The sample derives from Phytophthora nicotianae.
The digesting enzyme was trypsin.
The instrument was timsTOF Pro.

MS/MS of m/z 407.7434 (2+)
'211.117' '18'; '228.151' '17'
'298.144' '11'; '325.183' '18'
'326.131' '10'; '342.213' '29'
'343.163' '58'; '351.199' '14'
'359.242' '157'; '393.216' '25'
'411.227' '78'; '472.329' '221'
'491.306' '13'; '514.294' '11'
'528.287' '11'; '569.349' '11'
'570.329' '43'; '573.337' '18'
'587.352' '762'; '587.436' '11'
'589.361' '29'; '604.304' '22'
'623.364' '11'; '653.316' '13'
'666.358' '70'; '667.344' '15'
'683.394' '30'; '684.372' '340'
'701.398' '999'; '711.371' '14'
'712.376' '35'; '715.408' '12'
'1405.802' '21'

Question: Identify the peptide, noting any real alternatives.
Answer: LNDLIAR
Confidence in the match: 0.98
Close rivals: none in contention

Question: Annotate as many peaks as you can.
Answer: y4-NH3^2 at 228.151, b3-NH3 at 326.131, y3-NH3 at 342.213, b3 at 343.163, y6^2 at 351.199, y3 at 359.242, y4 at 472.329, y5-H2O at 569.349, y5-NH3 at 570.329, y5 at 587.352, y6-H2O at 683.394, y6-NH3 at 684.372, y6 at 701.398